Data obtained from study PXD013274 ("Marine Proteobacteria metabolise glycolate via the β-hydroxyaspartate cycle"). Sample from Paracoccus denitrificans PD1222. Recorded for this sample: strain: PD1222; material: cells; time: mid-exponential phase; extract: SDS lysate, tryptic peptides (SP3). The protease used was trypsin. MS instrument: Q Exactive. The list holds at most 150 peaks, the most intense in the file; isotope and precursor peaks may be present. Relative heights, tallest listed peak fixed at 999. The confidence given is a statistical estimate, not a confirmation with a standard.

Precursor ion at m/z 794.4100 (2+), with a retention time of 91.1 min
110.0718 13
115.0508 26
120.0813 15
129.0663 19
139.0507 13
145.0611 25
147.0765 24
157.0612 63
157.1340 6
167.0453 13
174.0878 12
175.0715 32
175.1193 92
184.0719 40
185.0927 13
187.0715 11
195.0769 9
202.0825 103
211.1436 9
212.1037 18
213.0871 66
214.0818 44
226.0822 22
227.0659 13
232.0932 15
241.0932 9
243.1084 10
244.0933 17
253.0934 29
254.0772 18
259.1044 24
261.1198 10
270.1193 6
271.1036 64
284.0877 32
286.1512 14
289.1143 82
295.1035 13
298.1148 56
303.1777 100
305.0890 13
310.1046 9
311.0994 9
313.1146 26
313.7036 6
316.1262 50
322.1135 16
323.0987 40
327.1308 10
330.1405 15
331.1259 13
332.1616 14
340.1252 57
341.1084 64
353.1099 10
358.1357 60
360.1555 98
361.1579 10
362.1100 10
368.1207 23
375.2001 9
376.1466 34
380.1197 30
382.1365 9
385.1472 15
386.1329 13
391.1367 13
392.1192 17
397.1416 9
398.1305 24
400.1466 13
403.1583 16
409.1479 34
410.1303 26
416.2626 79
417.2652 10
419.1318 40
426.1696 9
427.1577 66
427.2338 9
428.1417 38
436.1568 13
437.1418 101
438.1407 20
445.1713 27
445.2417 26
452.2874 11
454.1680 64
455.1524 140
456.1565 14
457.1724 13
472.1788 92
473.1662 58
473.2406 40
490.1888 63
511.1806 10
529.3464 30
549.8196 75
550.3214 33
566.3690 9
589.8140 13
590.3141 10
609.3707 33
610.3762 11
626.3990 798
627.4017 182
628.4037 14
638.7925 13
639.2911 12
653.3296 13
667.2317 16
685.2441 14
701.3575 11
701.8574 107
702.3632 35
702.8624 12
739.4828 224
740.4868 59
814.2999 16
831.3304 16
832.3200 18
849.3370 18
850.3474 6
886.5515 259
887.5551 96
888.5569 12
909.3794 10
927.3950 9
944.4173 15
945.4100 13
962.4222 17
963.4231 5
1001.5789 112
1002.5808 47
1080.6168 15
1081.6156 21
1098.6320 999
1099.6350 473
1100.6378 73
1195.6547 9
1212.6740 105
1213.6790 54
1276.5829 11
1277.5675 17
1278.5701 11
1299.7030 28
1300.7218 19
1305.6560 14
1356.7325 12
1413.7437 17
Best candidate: SSGGSNPDFLPLLQR
Estimated probability: 0.99
Modified residues: none | Molecular formula: C69H110N20O23 | Mass error: +0.1 ppm | Backbone bonds with an ion: 13 of 14 | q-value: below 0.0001 | From protein: Cell division topological specificity factor (minE, A1BB78) | Observed mass: 1586.805 Da
Peak labels:
115.0508	GG internal
120.0813	immonium F
145.0611	SG internal
147.0765	a2
157.0612	b2-H2O
174.0878	SN-CO internal
175.0715	b2
175.1193	y1
184.0719	SN-H2O internal
185.0927	PD-CO internal
202.0825	SN internal
211.1436	LP internal
212.1037	NP internal
213.0871	PD internal
214.0818	b3-H2O
232.0932	b3
241.0932	GSN-H2O internal
259.1044	GSN internal
261.1198	a4
271.1036	b4-H2O
286.1512	y2-NH3
289.1143	b4
303.1777	y2
316.1262	GGSN internal
327.1308	NPD internal
358.1357	b5-H2O
360.1555	PDF internal
361.1579	PDF internal iso1
376.1466	b5
416.2626	y3
417.2652	y3 iso1
452.2874	PLLQ internal
472.1788	b6-H2O
473.1662	b6-NH3
473.2406	PDFL internal
490.1888	b6
529.3464	y4
549.8196	y9++
550.3214	y9++ iso1
609.3707	y5-NH3
610.3762	y5-NH3 iso1
626.3990	y5
627.4017	y5 iso1
628.4037	y5 iso2
685.2441	b8-NH3
739.4828	y6
740.4868	y6 iso1
831.3304	b9-H2O
849.3370	b9
850.3474	b9 iso1
886.5515	y7
887.5551	y7 iso1
888.5569	y7 iso2
944.4173	b10-H2O
962.4222	b10
963.4231	b10 iso1
1001.5789	y8
1002.5808	y8 iso1
1080.6168	y9-H2O
1098.6320	y9
1099.6350	y9 iso1
1100.6378	y9 iso2
1195.6547	y10-NH3
1212.6740	y10
1213.6790	y10 iso1
1299.7030	y11
1356.7325	y12
1413.7437	y13